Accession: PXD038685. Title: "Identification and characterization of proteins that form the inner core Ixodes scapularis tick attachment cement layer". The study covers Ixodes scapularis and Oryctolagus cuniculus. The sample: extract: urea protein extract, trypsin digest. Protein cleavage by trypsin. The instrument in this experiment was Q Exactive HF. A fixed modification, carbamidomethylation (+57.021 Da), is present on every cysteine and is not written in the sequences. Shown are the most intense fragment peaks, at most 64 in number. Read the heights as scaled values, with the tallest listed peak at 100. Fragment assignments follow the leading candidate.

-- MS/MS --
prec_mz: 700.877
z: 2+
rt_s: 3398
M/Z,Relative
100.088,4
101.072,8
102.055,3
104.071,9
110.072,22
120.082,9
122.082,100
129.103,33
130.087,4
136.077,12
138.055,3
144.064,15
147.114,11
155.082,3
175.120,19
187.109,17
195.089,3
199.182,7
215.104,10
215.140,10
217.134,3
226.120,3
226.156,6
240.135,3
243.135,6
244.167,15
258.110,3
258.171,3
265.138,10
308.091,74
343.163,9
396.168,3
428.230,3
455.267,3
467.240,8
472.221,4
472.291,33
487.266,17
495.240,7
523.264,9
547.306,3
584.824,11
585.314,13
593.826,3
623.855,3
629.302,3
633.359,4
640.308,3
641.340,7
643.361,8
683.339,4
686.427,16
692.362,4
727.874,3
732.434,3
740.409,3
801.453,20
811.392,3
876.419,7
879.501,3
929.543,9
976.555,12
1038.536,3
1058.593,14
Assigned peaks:
175.120 y1
472.291 y4
686.427 y6
801.453 y7
929.543 y8
1058.593 y9
593.826 y10²⁺
643.361 y11²⁺
215.104 b2
343.163 b3
455.267 y4-NH3
584.824 y10-H2O²⁺
585.314 y10-NH3²⁺
187.109 a2
692.362 precursor-NH3²⁺
101.072 Q immonium
102.055 E immonium
Top hit: DVQEKDTIPLSR
P(correct): 0.99
Modifications: none | From protein: Putative selenium dependent salivary glutathione peroxidase (A0A4D5SAU3) | Organism: Ixodes scapularis | Stretches of unproven order: T7-I8, P9-S11